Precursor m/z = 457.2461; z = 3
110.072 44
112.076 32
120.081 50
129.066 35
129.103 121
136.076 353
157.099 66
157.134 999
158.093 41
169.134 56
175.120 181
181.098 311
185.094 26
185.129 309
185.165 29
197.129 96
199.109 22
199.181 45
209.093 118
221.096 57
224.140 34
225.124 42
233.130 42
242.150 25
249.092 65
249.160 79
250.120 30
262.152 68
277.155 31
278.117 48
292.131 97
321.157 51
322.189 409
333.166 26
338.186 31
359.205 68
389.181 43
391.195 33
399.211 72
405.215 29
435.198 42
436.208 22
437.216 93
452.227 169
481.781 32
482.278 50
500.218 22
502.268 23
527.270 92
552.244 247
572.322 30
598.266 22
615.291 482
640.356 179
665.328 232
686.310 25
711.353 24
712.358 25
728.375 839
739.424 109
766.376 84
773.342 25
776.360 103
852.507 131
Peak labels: 175.120 (y1 +R), 262.152 (y2 +S), 399.211 (y3 +H), 527.270 (y4 +Q), 640.356 (y5 +L), 739.424 (y6 +V), 852.507 (y7 +L), 572.322 (y9++ +YQ), 158.093 (y1-NH3), 481.781 (y8-H2O++), 482.278 (y8-NH3++), 209.093 (b2-H2O), 500.218 (b4-H2O), 199.109 (a2), 389.181 (int. PYQ), 405.215 (int. YQL), 502.268 (int. PYQL), 110.072 (imm H), 136.076 (imm Y)
Leading candidate: (+42.01)-SPYQLVLQHSR (prob. 0.85) / something unlisted (prob. 0.15)
Modified residues: acetylation on the N-terminus
Elemental formula: C61H96N18O18
Calculated mass: 1368.7150 Da
Precursor error: +1.1 ppm
Intensity explained: 22%
Source protein: Transforming growth factor-beta-induced protein ig-h3 (TGFBI, Q15582)
Organism: Homo sapiens
Precursor neutral mass: 1368.716 Da
Residues whose order the peaks leave open: S1-P2, Y3-Q4

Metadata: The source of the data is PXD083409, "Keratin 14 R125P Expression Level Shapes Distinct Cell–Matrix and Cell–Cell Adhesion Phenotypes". The specimen is from Homo sapiens. Sample conditions: material: integrin adhesion complexes from keratinocytes; time: 72 h culture; extract: DTBP-crosslinked integrin adhesion complex isolation, in-gel trypsin digestion. Proteins were subjected to digestion with trypsin. Instrument of acquisition: Q Exactive HF.